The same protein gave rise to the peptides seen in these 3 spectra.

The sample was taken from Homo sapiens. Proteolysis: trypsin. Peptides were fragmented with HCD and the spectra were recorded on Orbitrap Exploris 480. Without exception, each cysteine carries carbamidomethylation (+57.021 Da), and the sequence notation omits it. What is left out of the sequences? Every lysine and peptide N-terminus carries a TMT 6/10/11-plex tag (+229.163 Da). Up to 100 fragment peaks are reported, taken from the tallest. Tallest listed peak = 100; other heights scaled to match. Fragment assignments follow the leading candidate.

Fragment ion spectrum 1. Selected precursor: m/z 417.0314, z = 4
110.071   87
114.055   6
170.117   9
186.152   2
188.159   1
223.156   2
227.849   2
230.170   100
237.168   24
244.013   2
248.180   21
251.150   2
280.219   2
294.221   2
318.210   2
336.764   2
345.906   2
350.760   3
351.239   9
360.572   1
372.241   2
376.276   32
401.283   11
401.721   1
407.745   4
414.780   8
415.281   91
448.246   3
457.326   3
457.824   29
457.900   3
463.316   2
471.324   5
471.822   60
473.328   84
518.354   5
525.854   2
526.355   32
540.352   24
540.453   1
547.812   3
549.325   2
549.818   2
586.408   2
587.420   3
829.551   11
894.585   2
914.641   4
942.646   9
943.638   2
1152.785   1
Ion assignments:
110.071 → H immonium
223.156 → internal LH-CO
230.170 → whole tag
237.168 → y2 2+
251.150 → internal LH
294.221 → b1 2+
350.760 → b2 2+
360.572 → b5 3+
376.276 → y1
415.281 → b3 2+
471.822 → b4 2+
473.328 → y2
540.352 → b5 2+
586.408 → y3
829.551 → b3
914.641 → a4
942.646 → b4
Likeliest peptide: KLELHLPK (very high, 99%)

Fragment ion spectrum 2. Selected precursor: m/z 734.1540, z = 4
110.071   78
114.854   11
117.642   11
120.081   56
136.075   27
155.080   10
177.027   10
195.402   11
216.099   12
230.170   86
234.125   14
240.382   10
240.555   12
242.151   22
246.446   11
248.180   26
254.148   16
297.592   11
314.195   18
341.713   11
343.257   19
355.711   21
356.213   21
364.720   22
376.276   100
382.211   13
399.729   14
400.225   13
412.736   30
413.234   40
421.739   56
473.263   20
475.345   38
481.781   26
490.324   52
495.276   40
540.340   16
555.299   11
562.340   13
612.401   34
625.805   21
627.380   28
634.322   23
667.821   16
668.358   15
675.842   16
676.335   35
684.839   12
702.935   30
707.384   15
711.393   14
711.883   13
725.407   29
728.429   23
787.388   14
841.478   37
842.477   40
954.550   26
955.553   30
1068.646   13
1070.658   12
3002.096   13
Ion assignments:
110.071 → H immonium
120.081 → F immonium
136.075 → Y immonium
216.099 → internal TN
230.170 → whole tag
242.151 → internal IQ
314.195 → b3 2+
343.257 → b1
355.711 → b4-H2O 2+
364.720 → b4 2+
376.276 → y1
412.736 → b5-H2O 2+
413.234 → b5-NH3 2+
421.739 → b5 2+
475.345 → y2
490.324 → b2
495.276 → b6 2+
612.401 → y3
625.805 → b8-NH3 2+
627.380 → b3
634.322 → b8 2+
675.842 → b9-H2O 2+
676.335 → b9-NH3 2+
684.839 → b9 2+
725.407 → y11-NH3 2+
728.429 → b4
841.478 → y5
842.477 → b5
954.550 → y6
955.553 → y6 13C
Likeliest peptide: LFHTNFYDTVGTIQLINDHVK (very high, 99%)

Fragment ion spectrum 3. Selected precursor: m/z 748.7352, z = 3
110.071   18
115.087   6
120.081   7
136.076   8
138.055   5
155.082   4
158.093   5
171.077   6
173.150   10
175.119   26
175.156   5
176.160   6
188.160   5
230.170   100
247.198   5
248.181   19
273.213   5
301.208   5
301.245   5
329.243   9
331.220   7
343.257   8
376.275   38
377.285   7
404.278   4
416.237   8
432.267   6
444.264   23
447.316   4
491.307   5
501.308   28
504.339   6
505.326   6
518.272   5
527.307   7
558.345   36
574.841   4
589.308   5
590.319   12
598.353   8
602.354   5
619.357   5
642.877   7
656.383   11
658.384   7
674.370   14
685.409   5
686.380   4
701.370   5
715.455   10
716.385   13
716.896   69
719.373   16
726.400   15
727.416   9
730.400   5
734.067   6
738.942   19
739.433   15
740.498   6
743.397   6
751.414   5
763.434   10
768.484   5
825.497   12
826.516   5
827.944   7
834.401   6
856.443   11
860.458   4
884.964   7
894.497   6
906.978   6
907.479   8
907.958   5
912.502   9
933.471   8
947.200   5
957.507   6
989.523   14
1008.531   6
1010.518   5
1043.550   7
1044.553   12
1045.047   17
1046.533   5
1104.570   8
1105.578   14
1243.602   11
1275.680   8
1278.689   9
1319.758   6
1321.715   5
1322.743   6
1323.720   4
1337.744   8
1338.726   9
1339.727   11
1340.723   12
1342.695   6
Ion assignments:
120.081 → F immonium
136.076 → Y immonium
158.093 → y1-NH3
175.119 → y1
230.170 → whole tag
331.220 → b1
404.278 → a2
432.267 → b2
501.308 → b5 2+
574.841 → b6 2+
656.383 → b7 2+
701.370 → y6-H2O
719.373 → y6
763.434 → b9 2+
827.944 → b10 2+
834.401 → y7
884.964 → b11 2+
906.978 → y13 2+
907.479 → y13 2+ 13C
933.471 → y8
957.507 → y14 2+
1243.602 → y10
Likeliest peptide: TTPKDFYVDENTTVR (very high, 99%)

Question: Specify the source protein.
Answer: Kallistatin (SERPINA4, P29622).

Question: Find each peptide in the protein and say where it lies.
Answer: LFHTNFYDTVGTIQLINDHVK (167-187), TTPKDFYVDENTTVR (228-242), KLELHLPK (313-320).

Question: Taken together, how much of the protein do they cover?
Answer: The protein has 427 residues and they cover 44 of them (10%).